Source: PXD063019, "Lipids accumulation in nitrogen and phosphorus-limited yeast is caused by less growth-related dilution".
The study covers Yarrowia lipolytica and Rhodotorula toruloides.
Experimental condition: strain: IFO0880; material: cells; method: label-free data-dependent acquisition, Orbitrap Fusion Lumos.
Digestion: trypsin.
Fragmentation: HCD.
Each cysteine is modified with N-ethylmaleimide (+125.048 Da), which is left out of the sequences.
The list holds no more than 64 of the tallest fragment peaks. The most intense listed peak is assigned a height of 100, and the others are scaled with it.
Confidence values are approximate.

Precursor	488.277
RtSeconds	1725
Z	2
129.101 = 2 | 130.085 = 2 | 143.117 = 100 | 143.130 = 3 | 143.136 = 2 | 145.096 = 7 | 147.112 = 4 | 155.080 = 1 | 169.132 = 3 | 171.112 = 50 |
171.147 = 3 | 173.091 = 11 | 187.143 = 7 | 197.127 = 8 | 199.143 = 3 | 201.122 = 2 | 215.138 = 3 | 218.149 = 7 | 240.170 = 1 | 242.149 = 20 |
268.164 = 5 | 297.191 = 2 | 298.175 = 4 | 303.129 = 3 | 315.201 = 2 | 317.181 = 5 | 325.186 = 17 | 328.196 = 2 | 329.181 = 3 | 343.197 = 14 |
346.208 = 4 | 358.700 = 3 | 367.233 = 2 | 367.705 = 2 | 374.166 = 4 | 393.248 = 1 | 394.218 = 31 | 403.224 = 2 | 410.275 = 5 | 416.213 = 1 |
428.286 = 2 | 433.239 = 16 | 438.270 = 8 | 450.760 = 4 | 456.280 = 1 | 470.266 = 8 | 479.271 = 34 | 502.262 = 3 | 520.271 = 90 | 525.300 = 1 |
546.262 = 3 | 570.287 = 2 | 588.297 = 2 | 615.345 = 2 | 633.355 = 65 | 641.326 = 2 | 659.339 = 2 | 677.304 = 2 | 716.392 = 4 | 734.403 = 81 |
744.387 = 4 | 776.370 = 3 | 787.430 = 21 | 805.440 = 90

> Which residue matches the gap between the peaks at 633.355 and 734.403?
The gap amounts to 101.048; the matching residue is threonine (T) at residue mass 101.048.

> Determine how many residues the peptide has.
Its length is 10 residues.

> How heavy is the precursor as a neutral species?
974.539 Da, from (m/z − 1.00728) × 2.

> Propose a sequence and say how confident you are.
1. GLATISSQAK, 0.99

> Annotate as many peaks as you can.
- a2, 143.117
- y8, 805.440
- y5, 520.271
- y7, 734.403
- y6, 633.355
- b2, 171.112
- p-H2O++, 479.271
- y8-H2O++, 394.218
- y8-H2O, 787.430
- b3, 242.149
- b4-H2O, 325.186
- y4, 433.239
- b4, 343.197
- AT internal, 173.091
- b5-H2O, 438.270
- TI-H2O internal, 197.127
- y2, 218.149
- TI-CO internal, 187.143
- AT-CO internal, 145.096
- y6++, 317.181
- SSQA internal, 374.166
- y9-H2O++, 450.760
- y1, 147.112
- y3, 346.208
- y7-H2O, 716.392
- TI internal, 215.138
- y7-H2O++, 358.700
- y3-NH3, 329.181
- y5-H2O, 502.262
- SSQ internal, 303.129
- a5, 428.286
- a4, 315.201
- y1-H2O, 129.101
- y7++, 367.705
- y8++, 403.224
- y3-H2O, 328.196
- y6-H2O, 615.345
- y1-NH3, 130.085
- y2-NH3, 201.122
- b6-H2O, 525.300
- y4-NH3, 416.213
- AT-H2O internal, 155.080
- b5, 456.280

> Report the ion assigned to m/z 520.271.
It is y5 at m/z 520.271: the last 5 residues (SSQAK), charge 1+.

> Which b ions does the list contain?
b2, b3, b4 and b5.